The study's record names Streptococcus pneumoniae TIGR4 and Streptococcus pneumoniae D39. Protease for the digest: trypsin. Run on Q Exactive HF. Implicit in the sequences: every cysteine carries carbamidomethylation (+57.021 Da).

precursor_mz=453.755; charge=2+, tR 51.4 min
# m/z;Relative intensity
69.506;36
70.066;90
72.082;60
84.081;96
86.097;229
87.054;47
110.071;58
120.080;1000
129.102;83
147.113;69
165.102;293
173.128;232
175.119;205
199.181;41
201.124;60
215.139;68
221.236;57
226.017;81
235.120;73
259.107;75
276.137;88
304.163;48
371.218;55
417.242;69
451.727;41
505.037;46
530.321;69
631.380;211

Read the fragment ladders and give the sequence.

The precursor m/z of 453.755 at charge 2+ translates to a neutral mass of 905.495 Da.

From the C-terminus, the y series, with water plus one proton (19.018) as its origin:
y1 175.119: +156.101 = R
y2 304.163: +129.044 = E
y3 417.242: +113.079 = L/I
y4 530.321: +113.079 = L/I
y5 631.380: +101.059 = T
The last y ion falls 275.12 short of MH+, which corresponds to tentatively F + Q, or K + M(+15.99), order unknown

What the steps support is [275.12 Da]TLLER; they leave the rest open. Read L as L or I.

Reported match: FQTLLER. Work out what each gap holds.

- FQ: calculated 275.127, observed 275.12
Total: 905.497 Da calculated, 905.495 Da from the precursor.

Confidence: 0.99
Assigned peaks: 86.097 -> imm(L/I) | 120.080 -> imm(F) | 175.119 -> y1 | 215.139 -> TL internal | 259.107 -> b2-NH3 | 276.137 -> b2 | 304.163 -> y2 | 371.218 -> y6-H2O++ | 417.242 -> y3 | 530.321 -> y4 | 631.380 -> y5